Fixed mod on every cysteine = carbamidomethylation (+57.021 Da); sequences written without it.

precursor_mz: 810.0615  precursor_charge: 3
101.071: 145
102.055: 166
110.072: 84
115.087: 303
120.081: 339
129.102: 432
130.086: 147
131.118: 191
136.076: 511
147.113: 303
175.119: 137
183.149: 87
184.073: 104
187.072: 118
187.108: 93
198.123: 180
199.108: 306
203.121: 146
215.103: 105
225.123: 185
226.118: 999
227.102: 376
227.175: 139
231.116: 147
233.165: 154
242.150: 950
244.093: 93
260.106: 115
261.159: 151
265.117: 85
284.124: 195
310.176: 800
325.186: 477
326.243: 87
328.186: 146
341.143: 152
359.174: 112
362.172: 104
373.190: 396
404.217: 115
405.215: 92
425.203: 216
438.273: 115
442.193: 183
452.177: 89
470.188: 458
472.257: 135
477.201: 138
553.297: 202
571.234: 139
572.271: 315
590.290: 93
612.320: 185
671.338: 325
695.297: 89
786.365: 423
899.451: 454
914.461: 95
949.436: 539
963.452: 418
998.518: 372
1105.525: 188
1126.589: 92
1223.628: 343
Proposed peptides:
1. LQMVYTPEGGEPQVIDVFDYK | 0.99
Molecular formula: C111H166N24O35S | Calculated monoisotopic mass: 2427.1668 Da | Explained intensity: 77% | Cleavages seen: 12 of 20 | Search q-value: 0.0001 | Neutral mass: 2427.163 Da | Order taken from the database: L1-Q2, Y5-E11, P12-Q13
Identified fragments: 147.113 is y1 | 310.176 is y2 | 425.203 is y3 | 572.271 is y4 | 671.338 is y5 | 786.365 is y6 | 899.451 is y7 | 998.518 is y8 | 1223.628 is y10 | 612.320 is y10^2+ | 242.150 is b2 | 373.190 is b3 | 472.257 is b4 | 129.102 is y1-18 | 130.086 is y1-17 | 225.123 is b2-17 | 187.072 is int(EG) | 187.108 is int(DV-28) | 198.123 is int(PQ-28) | 199.108 is int(TP) | 203.121 is int(MV-28) | 215.103 is int(DV) | 226.118 is int(PQ) | 227.102 is int(PE) | 231.116 is int(MV) | 244.093 is int(EGG) | 260.106 is int(QM) | 265.117 is int(YT) | 284.124 is int(PEG) | 325.186 is int(PQV) | 328.186 is int(VID) | 341.143 is int(PEGG) | 359.174 is int(QMV) | 362.172 is int(YTP) | 438.273 is int(PQVI) | 470.188 is int(PEGGE) | 477.201 is int(DVFD) | 553.297 is int(PQVID) | 101.071 is immonium Q | 102.055 is immonium E | 120.081 is immonium F | 136.076 is immonium Y

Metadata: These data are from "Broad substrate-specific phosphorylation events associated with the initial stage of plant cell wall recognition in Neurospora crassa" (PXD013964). Derived from Neurospora crassa. Recorded for this sample: strain: FGSC 2489; genotype: wild type; medium: Vogel's salts, pre-grown on 2% sucrose; treatment: glucomannodextrins; dose: 2 mM; time: 2 minute. Enzyme used for proteolysis: trypsin. Recorded on Q Exactive.